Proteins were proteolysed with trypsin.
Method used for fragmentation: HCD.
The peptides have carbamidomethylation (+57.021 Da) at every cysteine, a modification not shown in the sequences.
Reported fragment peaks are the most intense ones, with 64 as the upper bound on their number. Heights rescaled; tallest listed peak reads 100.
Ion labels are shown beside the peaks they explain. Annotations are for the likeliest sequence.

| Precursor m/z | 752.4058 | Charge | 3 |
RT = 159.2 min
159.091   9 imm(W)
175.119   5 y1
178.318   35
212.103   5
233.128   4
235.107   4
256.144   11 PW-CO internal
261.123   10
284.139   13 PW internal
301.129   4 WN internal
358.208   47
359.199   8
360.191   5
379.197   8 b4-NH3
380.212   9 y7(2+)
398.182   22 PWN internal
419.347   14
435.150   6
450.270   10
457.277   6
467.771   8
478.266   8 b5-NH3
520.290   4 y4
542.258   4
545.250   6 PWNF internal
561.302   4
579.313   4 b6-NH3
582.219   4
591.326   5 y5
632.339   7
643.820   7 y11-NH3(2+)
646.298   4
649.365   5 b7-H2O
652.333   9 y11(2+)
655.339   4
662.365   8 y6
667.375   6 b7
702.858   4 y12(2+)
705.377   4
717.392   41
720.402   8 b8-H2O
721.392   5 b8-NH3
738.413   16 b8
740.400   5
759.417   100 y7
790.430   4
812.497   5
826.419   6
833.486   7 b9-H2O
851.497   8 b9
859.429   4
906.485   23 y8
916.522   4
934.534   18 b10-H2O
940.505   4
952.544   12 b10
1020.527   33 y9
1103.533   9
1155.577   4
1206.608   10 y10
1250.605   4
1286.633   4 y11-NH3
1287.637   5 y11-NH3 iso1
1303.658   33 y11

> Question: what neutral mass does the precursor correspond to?
2254.196 Da, where the mass equals 3 times (m/z − 1.00728).

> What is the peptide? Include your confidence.
#1 QPIGVTAAITPWNFPAAMITR | 0.99